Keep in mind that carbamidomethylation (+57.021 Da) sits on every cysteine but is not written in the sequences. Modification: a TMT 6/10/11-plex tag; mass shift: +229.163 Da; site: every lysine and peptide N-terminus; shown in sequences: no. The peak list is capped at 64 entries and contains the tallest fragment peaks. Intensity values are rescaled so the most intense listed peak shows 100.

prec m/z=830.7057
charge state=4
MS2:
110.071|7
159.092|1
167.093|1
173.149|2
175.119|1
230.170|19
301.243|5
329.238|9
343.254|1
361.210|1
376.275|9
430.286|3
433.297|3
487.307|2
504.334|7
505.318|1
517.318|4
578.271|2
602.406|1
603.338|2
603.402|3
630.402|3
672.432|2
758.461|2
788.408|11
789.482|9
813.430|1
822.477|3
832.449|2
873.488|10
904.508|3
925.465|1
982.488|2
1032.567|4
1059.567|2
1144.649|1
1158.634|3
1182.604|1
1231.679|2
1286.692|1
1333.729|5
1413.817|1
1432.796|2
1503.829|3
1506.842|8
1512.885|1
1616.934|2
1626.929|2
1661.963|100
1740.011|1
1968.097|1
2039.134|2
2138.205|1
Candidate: MLEIDPQKVNINGGAVSLGHPIGMSGAR
Confidence: 90%
Elemental formula: C138[13C]8H245N39[15N]2O42S2
Mass error: -0.3 ppm
Matched intensity: 21%
Backbone bonds with an ion: 14 of 27
Protein's organism: Homo sapiens
Observed mass: 3318.794 Da
Matched peaks: y1 = 175.119, y6 = 578.271, y8 = 788.408, y9 = 925.465, y10 = 982.488, y12 = 1182.604, b1 = 361.210, b3 = 603.338, b8 = 1413.817, b9 = 1512.885, b10 = 1626.929, b11 = 1740.011, b14 = 1968.097, b15 = 2039.134, b16 = 2138.205, b5-H2O = 813.430, imm(H) = 110.071, intact tag = 230.170

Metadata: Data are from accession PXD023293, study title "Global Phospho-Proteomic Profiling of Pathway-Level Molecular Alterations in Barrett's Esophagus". The sample is from Homo sapiens. Recorded for this sample: material: esophageal biopsy; multiplexed: Barrett's esophagus, paired adjacent normal and non-Barrett's control biopsies. Protease: trypsin. Recorded on Q Exactive HF-X. Charge deconvolution was applied to those fragments whose charge was readable.